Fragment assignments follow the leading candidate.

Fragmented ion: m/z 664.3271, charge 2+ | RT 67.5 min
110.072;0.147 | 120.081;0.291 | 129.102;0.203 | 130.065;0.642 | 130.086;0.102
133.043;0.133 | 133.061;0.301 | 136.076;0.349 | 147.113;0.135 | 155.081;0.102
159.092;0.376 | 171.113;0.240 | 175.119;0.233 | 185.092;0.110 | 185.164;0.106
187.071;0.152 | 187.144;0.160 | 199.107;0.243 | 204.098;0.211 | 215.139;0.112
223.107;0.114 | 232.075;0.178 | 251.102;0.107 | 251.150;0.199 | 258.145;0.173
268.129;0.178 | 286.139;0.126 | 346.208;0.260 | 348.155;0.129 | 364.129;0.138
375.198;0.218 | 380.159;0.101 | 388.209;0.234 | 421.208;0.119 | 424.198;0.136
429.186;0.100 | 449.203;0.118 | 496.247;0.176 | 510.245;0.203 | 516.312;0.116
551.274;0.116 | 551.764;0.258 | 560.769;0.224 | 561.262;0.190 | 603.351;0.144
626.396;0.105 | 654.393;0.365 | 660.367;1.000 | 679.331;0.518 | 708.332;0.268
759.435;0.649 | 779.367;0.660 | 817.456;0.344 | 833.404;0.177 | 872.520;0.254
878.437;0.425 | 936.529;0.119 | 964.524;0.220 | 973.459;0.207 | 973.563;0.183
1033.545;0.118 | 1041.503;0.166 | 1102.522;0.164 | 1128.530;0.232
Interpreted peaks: 133.06 = y1, 204.10 = y2, 364.13 = y3, 654.39 = b6, 817.46 = b7, 964.52 = b8, 187.07 = y2-NH3, 626.40 = a6, 936.53 = a8, 120.08 = F immonium, 133.04 = C(cam) immonium, 136.08 = Y immonium
Candidates: {"SRPTIVYFC[Carbamidomethyl]AN": "80%"}
Neutral mass: 1326.640 Da

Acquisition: The sample was taken from Phaffia rhodozyma. Sample details: strain: CBS 6938; material: cells; time: 12 h culture; extract: K-ε-GG ubiquitin remnant peptide enrichment. Proteins were proteolysed with trypsin. Which instrument and fragmentation? Q Exactive HF-X and HCD.